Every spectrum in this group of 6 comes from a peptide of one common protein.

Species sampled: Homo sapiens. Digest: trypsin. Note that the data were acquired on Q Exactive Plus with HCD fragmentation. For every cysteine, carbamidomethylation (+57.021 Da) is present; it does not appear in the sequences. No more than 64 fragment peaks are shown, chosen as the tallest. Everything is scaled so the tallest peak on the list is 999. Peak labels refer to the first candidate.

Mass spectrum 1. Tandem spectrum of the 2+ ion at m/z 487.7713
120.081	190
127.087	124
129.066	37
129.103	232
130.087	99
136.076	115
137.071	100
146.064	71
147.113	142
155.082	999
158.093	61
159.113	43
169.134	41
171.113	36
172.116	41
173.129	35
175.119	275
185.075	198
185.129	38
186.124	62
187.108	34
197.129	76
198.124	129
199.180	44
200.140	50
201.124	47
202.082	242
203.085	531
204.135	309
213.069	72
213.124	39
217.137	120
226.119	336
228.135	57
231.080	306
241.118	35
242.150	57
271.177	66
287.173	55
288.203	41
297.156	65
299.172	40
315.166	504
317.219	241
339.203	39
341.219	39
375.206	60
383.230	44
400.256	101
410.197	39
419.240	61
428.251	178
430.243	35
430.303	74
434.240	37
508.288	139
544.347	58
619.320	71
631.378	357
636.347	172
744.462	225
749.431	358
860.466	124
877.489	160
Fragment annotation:
  147.113 y1
  204.135 y2
  317.219 y3
  430.303 y4
  544.347 y5
  631.378 y6
  744.462 y7
  231.080 b2
  129.103 y1-H2O
  130.087 y1-NH3
  186.124 y2-H2O
  187.108 y2-NH3
  213.069 b2-H2O
  203.085 a2
  297.156 internal-ISN-H2O
  315.166 internal-ISN
  341.219 internal-NLL
  428.251 internal-ISNL
Proposed peptide: (+26.02)-GM(+15.99)ISNLLGK
Reliability: 0.90

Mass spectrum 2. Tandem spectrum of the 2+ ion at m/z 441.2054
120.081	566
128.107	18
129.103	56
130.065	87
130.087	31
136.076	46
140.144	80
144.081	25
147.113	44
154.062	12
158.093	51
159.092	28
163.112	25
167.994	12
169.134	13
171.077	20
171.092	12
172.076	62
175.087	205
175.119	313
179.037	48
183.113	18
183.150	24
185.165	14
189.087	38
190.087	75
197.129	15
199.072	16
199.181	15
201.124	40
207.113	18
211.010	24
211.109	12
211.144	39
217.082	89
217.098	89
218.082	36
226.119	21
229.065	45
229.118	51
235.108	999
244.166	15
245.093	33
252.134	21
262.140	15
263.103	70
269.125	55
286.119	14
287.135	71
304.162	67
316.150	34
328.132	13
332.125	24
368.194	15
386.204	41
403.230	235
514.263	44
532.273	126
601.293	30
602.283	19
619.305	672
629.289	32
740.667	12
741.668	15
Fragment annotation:
  175.119 y1
  304.162 y2
  403.230 y3
  532.273 y4
  619.305 y5
  263.103 b2
  158.093 y1-NH3
  287.135 y2-NH3
  386.204 y3-NH3
  514.263 y4-H2O
  601.293 y5-H2O
  602.283 y5-NH3
  245.093 b2-H2O
  332.125 b3-H2O
  235.108 a2
  189.087 internal-SE-CO
  199.072 internal-SE-H2O
  201.124 internal-EV-CO
  211.109 internal-EV-H2O
  217.082 internal-SE
  229.118 internal-EV
  316.150 internal-SEV
  120.081 immonium F
Proposed peptide: DFSEVER
Reliability: 0.99

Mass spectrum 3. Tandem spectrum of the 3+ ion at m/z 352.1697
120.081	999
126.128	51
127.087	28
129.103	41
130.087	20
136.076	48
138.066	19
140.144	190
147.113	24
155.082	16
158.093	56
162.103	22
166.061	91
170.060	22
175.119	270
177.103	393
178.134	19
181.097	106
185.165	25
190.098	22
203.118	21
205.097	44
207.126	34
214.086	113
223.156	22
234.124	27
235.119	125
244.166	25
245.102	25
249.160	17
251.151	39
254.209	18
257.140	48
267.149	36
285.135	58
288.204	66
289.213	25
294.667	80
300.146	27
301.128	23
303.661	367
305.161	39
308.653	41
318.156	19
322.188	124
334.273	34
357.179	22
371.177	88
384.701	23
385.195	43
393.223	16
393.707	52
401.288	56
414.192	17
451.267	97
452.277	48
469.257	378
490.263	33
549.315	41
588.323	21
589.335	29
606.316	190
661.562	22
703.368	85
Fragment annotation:
  175.119 y1
  322.188 y2
  469.257 y3
  606.316 y4
  303.661 y4 2+
  703.368 y5
  205.097 b2
  158.093 y1-NH3
  305.161 y2-NH3
  177.103 a2
  207.126 internal-PH-CO
  235.119 internal-PH
  257.140 internal-HF-CO
  285.135 internal-HF
  120.081 immonium F
Proposed peptide: GFM(+15.99)PHFFR
Reliability: 0.99

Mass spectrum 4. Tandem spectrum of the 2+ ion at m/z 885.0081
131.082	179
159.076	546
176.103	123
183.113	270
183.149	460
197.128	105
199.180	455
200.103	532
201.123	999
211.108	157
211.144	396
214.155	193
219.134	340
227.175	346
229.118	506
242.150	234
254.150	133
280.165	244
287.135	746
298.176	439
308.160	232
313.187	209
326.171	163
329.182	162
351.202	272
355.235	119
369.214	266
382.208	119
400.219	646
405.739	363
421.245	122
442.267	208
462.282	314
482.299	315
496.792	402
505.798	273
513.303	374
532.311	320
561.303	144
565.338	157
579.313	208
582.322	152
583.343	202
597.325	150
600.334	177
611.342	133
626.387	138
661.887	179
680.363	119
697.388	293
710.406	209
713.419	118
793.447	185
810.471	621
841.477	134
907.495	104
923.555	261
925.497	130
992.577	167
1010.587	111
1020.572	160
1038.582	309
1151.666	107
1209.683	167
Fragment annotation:
  219.134 y2
  229.118 b2
  326.171 b3
  597.325 b6
  710.406 b7
  925.497 b9
  1038.582 b10
  1151.666 b11
  442.267 y4-H2O
  513.303 y5-H2O
  600.334 y6-H2O
  713.419 y7-H2O
  211.108 b2-H2O
  308.160 b3-H2O
  421.245 b4-H2O
  579.313 b6-H2O
  793.447 b8-H2O
  907.495 b9-H2O
  1020.572 b10-H2O
  201.123 a2
  298.176 a3
  1010.587 a10
  287.135 internal-SAQ
  313.187 internal-AQL
  329.182 internal-LTN
  355.235 internal-QLI
  369.214 internal-PLSA
  400.219 internal-ALTN
  482.299 internal-PLSAL
  583.343 internal-PLSALT
Proposed peptide: EVPLSALTNILSAQLIS
Reliability: 0.99

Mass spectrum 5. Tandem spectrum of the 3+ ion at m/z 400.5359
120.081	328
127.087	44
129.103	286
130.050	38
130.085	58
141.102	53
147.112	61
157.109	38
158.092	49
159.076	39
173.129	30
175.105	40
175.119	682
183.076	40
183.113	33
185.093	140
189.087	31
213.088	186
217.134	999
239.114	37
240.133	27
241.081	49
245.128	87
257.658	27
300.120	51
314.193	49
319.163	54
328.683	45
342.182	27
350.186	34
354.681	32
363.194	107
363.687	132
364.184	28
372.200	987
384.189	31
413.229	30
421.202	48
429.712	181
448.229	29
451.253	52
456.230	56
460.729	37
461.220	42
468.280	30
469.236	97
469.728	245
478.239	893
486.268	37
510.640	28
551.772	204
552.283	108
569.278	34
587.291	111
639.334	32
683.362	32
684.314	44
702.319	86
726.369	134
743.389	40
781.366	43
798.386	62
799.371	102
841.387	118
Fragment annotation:
  175.119 y1
  468.280 y3
  328.683 y5 2+
  743.389 y6
  372.200 y6 2+
  429.712 y7 2+
  478.239 y8 2+
  319.163 y8 3+
  551.772 y9 2+
  245.128 b2
  342.182 b3
  157.109 y1-H2O
  158.092 y1-NH3
  314.193 y2-NH3
  451.253 y3-NH3
  639.334 y5-NH3
  726.369 y6-NH3
  363.194 y6-H2O 2+
  363.687 y6-NH3 2+
  841.387 y7-NH3
  421.202 y7-NH3 2+
  469.236 y8-H2O 2+
  469.728 y8-NH3 2+
  217.134 a2
  185.093 internal-PD-CO
  189.087 internal-ST
  213.088 internal-PD
  239.114 internal-TH
  300.120 internal-PDS
  120.081 immonium F
Proposed peptide: PFPDSSTHRR
Reliability: 0.99

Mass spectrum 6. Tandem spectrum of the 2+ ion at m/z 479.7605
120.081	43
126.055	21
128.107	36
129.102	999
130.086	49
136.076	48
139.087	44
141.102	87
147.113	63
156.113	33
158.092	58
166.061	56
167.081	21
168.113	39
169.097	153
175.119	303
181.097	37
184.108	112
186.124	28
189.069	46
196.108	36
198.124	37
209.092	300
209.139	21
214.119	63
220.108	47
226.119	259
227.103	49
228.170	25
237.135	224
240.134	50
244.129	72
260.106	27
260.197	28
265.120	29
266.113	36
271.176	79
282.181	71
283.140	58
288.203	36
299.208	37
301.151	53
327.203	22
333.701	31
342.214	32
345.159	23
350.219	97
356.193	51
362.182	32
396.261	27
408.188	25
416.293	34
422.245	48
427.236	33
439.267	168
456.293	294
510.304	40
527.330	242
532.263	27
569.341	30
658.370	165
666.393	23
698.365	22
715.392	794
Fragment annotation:
  175.119 y1
  288.203 y2
  456.293 y4
  527.330 y5
  658.370 y6
  715.392 y7
  422.245 y8 2+
  244.129 b2
  301.151 b3
  158.092 y1-NH3
  271.176 y2-NH3
  342.214 y3-NH3
  439.267 y4-NH3
  510.304 y5-NH3
  698.365 y7-NH3
  226.119 b2-H2O
  227.103 b2-NH3
  283.140 b3-H2O
  141.102 internal-AP-CO
  169.097 internal-AP
  186.124 internal-KG
  189.069 internal-GM
  240.134 internal-APA
  260.106 internal-GMA
  282.181 internal-PAL
Proposed peptide: DKGMAPALR
Reliability: 0.99

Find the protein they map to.
Plasminogen activator inhibitor 1 (SERPINE1, P05121).

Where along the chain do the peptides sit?
DKGMAPALR (91-99), GFMPHFFR (131-138), DFSEVER (148-154), GMISNLLGK (169-177), PFPDSSTHRR (201-210), EVPLSALTNILSAQLIS (267-283).

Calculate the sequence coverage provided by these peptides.
15% coverage, from 60 of 402 residues.